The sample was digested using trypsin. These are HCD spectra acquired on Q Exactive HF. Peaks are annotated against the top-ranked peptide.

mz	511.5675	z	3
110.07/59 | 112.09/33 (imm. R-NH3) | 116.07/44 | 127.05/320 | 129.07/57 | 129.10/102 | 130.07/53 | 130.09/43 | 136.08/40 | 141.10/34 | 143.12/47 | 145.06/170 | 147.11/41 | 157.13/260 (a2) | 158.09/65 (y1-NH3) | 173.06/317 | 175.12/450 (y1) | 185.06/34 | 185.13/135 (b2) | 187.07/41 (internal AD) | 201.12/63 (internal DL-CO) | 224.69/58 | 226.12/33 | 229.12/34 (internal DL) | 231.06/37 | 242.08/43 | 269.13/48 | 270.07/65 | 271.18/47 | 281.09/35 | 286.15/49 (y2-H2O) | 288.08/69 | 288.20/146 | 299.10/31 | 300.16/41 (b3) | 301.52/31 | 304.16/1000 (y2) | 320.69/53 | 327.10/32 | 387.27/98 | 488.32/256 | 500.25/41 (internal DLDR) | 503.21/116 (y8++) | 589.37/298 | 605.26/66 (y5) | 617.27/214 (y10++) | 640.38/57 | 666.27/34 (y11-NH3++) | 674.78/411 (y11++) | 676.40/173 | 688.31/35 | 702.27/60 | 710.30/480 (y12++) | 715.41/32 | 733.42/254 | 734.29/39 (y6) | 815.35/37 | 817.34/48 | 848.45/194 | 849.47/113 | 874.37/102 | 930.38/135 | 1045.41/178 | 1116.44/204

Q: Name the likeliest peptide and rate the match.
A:
* IADLDRDEGEDER [0.99]
Likely interfering peptide: GDDGSTTVLR (2+, m/z 510.75): 173.06 (b2) | 288.08 (b3) | 288.20 (y2) | 387.27 (y3) | 488.32 (y4) | 589.37 (y5) | 676.40 (y6) | 733.42 (y7) | 848.45 (y8)